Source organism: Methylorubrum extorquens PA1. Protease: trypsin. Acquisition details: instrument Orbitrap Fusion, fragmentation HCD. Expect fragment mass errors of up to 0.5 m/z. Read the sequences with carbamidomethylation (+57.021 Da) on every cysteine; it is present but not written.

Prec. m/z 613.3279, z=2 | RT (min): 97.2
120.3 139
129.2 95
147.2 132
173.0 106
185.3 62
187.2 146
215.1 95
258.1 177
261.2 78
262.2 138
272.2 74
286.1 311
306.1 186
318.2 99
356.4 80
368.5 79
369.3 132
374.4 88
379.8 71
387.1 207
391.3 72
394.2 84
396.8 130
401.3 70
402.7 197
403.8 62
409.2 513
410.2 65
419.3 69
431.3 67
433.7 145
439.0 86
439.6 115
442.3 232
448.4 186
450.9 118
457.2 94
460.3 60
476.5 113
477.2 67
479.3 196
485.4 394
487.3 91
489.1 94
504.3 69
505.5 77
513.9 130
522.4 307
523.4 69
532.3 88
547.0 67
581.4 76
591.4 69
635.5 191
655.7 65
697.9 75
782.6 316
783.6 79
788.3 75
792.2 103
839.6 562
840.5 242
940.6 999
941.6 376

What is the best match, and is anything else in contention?
DGITGFLIFDK (confidence 99%)

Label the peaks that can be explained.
{"y1": 147.2, "y2": 262.2, "y3": 409.2, "y4": 522.4, "y5": 635.5, "y5²⁺": 318.2, "y6": 782.6, "y7": 839.6, "y8": 940.6, "b2": 173.0, "b3": 286.1, "b4": 387.1, "b6": 591.4, "y1-H2O": 129.2, "y3-H2O": 391.3, "y4-H2O": 504.3, "y4-NH3": 505.5, "b4-H2O": 369.3, "a3": 258.1, "immonium F": 120.3, "y3 M+1": 410.2, "y4 M+1": 523.4, "y6 M+1": 783.6, "y7 M+1": 840.5, "y8 M+1": 941.6}